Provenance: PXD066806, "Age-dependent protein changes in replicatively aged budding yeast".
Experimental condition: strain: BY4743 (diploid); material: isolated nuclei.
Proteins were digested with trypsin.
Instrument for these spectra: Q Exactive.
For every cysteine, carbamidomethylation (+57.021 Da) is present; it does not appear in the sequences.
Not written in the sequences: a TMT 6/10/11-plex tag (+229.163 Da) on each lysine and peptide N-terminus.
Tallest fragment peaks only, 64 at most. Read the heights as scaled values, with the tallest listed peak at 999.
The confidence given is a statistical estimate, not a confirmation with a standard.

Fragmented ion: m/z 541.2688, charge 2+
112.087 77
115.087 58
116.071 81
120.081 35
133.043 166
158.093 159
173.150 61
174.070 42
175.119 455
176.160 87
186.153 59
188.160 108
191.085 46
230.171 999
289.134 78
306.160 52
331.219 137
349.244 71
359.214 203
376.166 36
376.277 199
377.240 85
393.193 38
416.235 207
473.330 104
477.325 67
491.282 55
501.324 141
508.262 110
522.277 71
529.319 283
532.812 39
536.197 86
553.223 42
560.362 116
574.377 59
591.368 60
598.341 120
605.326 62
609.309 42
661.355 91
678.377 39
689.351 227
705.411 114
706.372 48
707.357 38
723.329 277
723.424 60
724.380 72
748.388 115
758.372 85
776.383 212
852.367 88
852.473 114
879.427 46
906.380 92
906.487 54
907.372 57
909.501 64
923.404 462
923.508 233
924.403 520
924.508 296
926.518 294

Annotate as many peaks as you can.
230.17 (whole tag), 175.12 (y1), 529.32 (b3), 723.33 (y6), 689.35 (b4), 776.38 (b5), 416.24 (b2), 359.21 (b1), 133.04 (imm C(cam)), 158.09 (y1-NH3), 501.32 (a3), 331.22 (a1), 748.39 (a5), 661.36 (a4), 536.20 (y4-NH3), 758.37 (b5-H2O), 289.13 (y2-NH3), 112.09 (imm R-NH3), 306.16 (y2), 553.22 (y4), 393.19 (y3), 376.17 (y3-NH3)

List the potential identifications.
#1 EGICSMR, secure

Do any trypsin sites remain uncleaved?
Count: 0.